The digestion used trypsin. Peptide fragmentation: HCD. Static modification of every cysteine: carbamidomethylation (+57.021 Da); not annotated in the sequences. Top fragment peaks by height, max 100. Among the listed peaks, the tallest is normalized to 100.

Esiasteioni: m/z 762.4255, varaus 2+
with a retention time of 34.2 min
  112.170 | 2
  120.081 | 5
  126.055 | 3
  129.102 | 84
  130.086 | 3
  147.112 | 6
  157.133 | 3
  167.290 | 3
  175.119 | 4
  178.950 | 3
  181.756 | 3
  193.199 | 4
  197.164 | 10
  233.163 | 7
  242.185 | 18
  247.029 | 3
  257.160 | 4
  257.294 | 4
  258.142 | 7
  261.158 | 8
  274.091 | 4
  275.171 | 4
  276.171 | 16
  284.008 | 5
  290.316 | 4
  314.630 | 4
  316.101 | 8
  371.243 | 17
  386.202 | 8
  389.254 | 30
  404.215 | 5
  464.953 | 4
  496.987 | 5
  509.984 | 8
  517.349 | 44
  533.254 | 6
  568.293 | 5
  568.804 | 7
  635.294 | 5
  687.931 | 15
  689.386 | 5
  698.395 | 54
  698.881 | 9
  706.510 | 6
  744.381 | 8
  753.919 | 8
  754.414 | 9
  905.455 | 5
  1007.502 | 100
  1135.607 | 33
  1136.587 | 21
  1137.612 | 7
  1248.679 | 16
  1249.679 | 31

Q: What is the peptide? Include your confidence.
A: KFLKPYTLEEQK
ID confidence: 0.99

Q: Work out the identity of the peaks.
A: imm(F) 120.081, y1-H2O 129.102, y1-NH3 130.086, y1 147.112, int. FL-CO 233.163, int. LK 242.185, y2-H2O 257.160, y2-NH3 258.142, int. FL 261.158, y2 275.171, b2 276.171, b3-H2O 371.243, y3-H2O 386.202, b3 389.254, y3 404.215, b4 517.349, y4 533.254, precursor-NH3²⁺ 753.919, y8 1007.502, y9 1135.607, y10 1248.679, b10 1249.679

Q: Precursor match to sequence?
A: Against the calculated m/z of 762.4270, the error is -2.0 ppm.

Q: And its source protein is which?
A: Sodium/potassium-transporting ATPase subunit beta-3 (ATP1B3, P54709), residues 112 to 123.